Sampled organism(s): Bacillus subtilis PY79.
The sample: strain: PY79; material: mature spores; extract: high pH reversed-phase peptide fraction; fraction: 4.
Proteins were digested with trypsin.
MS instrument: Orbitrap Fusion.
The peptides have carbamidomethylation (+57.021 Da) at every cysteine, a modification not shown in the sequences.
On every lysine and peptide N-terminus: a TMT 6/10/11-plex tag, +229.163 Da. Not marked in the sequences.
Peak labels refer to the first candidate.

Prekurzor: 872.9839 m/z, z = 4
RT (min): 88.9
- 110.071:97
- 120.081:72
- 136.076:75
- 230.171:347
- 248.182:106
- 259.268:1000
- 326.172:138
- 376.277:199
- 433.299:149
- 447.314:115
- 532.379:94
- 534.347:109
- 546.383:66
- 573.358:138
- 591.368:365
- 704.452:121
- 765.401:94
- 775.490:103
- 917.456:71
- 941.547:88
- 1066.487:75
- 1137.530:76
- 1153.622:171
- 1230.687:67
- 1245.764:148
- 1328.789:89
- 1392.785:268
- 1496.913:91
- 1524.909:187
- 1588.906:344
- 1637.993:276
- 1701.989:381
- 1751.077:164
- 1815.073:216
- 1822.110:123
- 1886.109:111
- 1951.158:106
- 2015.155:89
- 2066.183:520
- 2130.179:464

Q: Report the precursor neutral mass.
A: 3487.906 Da, from (m/z − 1.00728) × 4.

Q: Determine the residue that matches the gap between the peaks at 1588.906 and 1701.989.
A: Here the gap is 113.083, a match for leucine or isoleucine (L/I) with its residue mass of 113.084.

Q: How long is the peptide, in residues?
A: Residues: 26.

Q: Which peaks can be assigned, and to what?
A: 376.28 y1 +K, 433.30 y2 +G, 534.35 y3 +T, 591.37 y4 +G, 704.45 y5 +I, 775.49 y6 +A, 1392.79 b8, 1588.91 b10 +PV, 1701.99 b11 +L, 1815.07 b12 +I, 1886.11 b13 +A, 2015.16 b14 +E, 2130.18 b15 +D, 573.36 y4-H2O, 1328.79 b8-CH4SO, 1524.91 b10-CH4SO, 1637.99 b11-CH4SO, 1751.08 b12-CH4SO, 1822.11 b13-CH4SO, 1951.16 b14-CH4SO, 2066.18 b15-CH4SO, 326.17 internal DPL, 230.17 cleaved tag

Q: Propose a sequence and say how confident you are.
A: VISEETKM[+15.9949]PVLIAEDPLDCVAIGTGK
Confidence: 99%

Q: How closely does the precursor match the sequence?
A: Since the calculated m/z is 872.9854, the error works out to -1.8 ppm.

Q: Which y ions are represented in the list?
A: y1, y2, y3, y4, y5 and y6.

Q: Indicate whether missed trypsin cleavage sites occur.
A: The chain stayed uncut after K7, which makes 1.